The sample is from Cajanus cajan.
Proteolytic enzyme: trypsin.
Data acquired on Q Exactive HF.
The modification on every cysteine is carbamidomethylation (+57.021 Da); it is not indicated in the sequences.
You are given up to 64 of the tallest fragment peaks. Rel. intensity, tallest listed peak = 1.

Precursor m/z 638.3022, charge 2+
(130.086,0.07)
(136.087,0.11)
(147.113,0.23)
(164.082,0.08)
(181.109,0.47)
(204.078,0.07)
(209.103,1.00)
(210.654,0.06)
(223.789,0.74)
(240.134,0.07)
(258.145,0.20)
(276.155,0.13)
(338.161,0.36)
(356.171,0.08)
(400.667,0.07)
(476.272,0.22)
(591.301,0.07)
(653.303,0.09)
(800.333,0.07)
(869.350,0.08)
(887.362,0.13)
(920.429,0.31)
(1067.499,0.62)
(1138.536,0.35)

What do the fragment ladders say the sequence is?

A precursor at m/z 638.3022 with charge 2+ means a neutral mass of 1274.590 Da.

y ions: C-terminus first, starting mass water plus a proton (19.018):
y1 147.113: +128.095 = K
y2 276.155: +129.042 = E
y4 476.272: +200.117 = possibly L/I + S, or T + V (order not shown)
y5 591.301: +115.029 = D
y? 920.429: +329.128 = a gap of unknown composition
y? 1067.499: +147.070 = F
y? 1138.536: +71.037 = A
Between the last y ion and the whole peptide (MH+): 137.06 = H

With a proton (1.007) as the starting point, the b ladder from the N-terminus reads:
b2 209.103: +208.096 = possibly A + H (order not shown)
b3 356.171: +147.068 = F
b? 800.333: +444.162 = a gap of unknown composition
b? 887.362: +87.029 = S
Delta mass, final b ion to full peptide (MH+ minus water): 370.22 = a gap of unknown composition

The complement of y 276.155 lies 113.09 from b 887.362: L/I

From these steps alone: HAF<329.128>DSLEK. L stands for leucine or isoleucine, which have the same mass.

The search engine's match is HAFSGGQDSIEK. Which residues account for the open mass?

The gap of 329.128 is SGGQ, calculated 329.134.
The whole peptide comes to 1274.589 Da, against 1274.590 measured.

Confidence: confident
Marked peaks: b2+ (209.103) | y10+ (1067.499) | a2+ (181.109) | b3-H2O+ (338.161) | y11+ (1138.536) | y9+ (920.429) | y1+ (147.113) | y4+ (476.272) | y2-H2O+ (258.145) | y2+ (276.155) | b9+ (887.362) | b9-H2O+ (869.350) | b3+ (356.171) | b8+ (800.333) | y5+ (591.301) | b8++ (400.667) | y1-NH3+ (130.086)